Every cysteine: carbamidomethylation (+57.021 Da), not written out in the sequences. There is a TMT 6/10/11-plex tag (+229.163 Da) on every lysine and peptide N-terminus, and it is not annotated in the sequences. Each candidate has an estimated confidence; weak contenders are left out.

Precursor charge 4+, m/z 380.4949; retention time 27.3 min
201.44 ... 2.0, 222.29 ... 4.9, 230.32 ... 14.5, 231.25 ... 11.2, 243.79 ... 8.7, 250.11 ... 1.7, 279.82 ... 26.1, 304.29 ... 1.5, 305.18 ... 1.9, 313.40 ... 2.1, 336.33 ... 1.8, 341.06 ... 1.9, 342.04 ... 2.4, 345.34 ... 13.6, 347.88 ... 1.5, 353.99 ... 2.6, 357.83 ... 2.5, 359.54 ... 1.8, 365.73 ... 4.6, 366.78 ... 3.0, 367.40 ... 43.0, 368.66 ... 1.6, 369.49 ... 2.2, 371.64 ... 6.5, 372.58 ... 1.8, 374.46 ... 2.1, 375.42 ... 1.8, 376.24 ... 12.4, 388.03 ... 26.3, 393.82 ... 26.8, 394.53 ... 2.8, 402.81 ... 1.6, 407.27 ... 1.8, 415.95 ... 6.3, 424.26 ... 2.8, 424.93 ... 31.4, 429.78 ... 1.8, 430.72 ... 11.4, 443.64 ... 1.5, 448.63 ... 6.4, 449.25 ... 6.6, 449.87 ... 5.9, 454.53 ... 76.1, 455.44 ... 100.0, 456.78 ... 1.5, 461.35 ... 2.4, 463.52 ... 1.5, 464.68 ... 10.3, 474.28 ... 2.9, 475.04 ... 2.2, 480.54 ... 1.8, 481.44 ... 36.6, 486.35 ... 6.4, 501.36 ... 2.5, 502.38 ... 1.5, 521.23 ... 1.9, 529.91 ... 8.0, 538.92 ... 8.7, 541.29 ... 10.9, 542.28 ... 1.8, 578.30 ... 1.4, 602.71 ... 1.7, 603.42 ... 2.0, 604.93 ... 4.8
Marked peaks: 376.24 [y1], 367.40 [y2^2], 424.93 [y3^2], 481.44 [y4^2], 538.92 [y5^2], 279.82 [b3^2], 393.82 [b5^2], 541.29 [b3-NH3], 542.28 [b3-NH3 iso1]
Best candidate: GRDLDKK
P(correct): 0.95
Modifications: only the fixed ones | Formula: C58[13C]12H122N15[15N]3O18 | Monoisotopic mass: 1517.9498 Da | Matched intensity: 33% | Bonds covered: 5 of 6 | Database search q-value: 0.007 | Observed mass: 1517.950 Da

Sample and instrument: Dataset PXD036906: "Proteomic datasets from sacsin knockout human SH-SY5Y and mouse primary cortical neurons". Organism of origin: Mus musculus. Digestion was done with trypsin. Fragmentation mode: CID. Fragment masses are of low resolution, good to about 0.5 m/z.